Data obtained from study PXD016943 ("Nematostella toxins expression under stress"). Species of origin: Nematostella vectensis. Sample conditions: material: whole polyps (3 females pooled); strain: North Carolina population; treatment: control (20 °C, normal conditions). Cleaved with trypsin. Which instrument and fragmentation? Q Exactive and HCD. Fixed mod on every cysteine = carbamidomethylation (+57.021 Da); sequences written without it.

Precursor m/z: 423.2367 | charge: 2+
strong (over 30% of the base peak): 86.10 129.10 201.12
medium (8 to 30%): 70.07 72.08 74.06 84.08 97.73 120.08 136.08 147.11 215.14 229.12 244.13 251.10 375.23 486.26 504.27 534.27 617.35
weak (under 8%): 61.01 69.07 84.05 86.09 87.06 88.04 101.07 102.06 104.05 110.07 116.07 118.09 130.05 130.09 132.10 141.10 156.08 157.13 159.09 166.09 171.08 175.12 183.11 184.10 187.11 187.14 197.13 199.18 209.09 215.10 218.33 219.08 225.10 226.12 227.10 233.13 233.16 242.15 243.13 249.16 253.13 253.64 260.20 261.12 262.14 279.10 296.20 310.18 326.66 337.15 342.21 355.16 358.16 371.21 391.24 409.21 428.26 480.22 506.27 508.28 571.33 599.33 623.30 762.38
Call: EVIEDIK, probability 98%
Modifications: none | Organism: Nematostella vectensis | Precursor neutral mass: 844.459 Da
Peak labels:
ion	m/z
V immonium	72.08
E-H2O immonium	84.05
K-NH3 immonium	84.08
L/I immonium	86.10
D immonium	88.04
a1	102.06
y1-H2O	129.10
y1-NH3	130.09
y1	147.11
a2	201.12
IE-CO internal	215.14
b2	229.12
IE internal	243.13
y2	260.20
b3	342.21
IED internal	358.16
y3	375.23
y4-H2O	486.26
y4	504.27
y5-H2O	599.33
y5	617.35